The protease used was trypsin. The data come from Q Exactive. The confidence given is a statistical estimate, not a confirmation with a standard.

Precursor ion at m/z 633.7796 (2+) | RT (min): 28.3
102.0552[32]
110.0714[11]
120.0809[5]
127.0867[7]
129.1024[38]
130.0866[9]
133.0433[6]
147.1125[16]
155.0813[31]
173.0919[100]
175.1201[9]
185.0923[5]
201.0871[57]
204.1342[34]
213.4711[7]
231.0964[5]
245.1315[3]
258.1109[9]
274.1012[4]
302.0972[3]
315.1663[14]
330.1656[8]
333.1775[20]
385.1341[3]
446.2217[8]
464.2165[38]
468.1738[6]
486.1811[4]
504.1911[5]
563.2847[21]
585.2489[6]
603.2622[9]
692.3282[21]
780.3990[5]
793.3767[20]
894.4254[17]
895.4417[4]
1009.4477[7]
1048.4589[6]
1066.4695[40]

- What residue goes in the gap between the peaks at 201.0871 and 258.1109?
  Taking the difference yields 57.0238, in agreement with glycine (G), residue mass 57.0215.

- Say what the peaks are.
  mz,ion
147.1125,y1 +K
204.1342,y2 +G
333.1775,y3 +E
464.2165,y4 +M
563.2847,y5 +V
692.3282,y6 +E
793.3767,y7 +T
894.4254,y8 +T
1009.4477,y9 +D
1066.4695,y10 +G
201.0871,b2 +AE
258.1109,b3 +G
129.1024,y1-H2O
130.0866,y1-NH3
315.1663,y3-H2O
1048.4589,y10-H2O
173.0919,a2
231.0964,internal TE
274.1012,internal GDT
302.0972,internal EGD
330.1656,internal TEV
102.0552,immonium E

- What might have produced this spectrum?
  AEGDTTEVMEGK
Certainty: 99%
Other candidates: none close